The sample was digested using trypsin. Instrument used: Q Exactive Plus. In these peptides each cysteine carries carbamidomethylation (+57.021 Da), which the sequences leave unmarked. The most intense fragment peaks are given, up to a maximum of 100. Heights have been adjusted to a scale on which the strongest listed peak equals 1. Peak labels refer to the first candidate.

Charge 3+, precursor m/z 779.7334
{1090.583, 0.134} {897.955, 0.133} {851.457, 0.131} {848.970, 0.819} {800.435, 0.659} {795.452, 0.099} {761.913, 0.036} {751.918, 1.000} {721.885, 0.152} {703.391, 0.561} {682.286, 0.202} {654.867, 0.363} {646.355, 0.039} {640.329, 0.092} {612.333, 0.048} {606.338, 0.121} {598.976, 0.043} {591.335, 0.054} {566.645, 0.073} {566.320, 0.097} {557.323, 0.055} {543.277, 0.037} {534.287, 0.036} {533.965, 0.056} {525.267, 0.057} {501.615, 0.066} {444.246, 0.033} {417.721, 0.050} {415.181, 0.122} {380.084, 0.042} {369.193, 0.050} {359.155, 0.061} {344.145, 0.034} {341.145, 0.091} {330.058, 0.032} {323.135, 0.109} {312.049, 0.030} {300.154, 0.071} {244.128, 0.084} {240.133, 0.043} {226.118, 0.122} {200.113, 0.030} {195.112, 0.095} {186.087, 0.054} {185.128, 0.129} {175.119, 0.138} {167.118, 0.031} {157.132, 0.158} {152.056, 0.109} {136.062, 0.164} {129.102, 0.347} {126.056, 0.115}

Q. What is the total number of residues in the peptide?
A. 21 residues in total.

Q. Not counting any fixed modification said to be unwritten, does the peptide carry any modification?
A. Yes, namely phosphorylation on S18.

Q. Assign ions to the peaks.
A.
175.119	y1 +R
897.955	y16^2
185.128	b2 +AL
300.154	b3 +D
415.181	b4 +D
543.277	b5 +K
640.329	b6 +P
369.193	b7^2 +P
417.721	b8^2 +P
591.335	y5-H3PO4
606.338	y11-H3PO4^2
654.867	y12-H3PO4^2
703.391	y13-H3PO4^2
751.918	y14-H3PO4^2
848.970	y16-H3PO4^2
167.118	b2-H2O
525.267	b5-H2O
157.132	a2
612.333	a6
195.112	int PP
244.128	int DK
344.145	int LDD
359.155	int DDK

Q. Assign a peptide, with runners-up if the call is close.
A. {"ALDDKPPPPPPPVGNRPS(+79.97)IHR": "99%"}

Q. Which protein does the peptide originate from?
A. WAS/WASL-interacting protein family member 1 (WIPF1, O43516), residues 259 to 279.

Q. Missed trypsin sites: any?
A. Missed cleavages: none.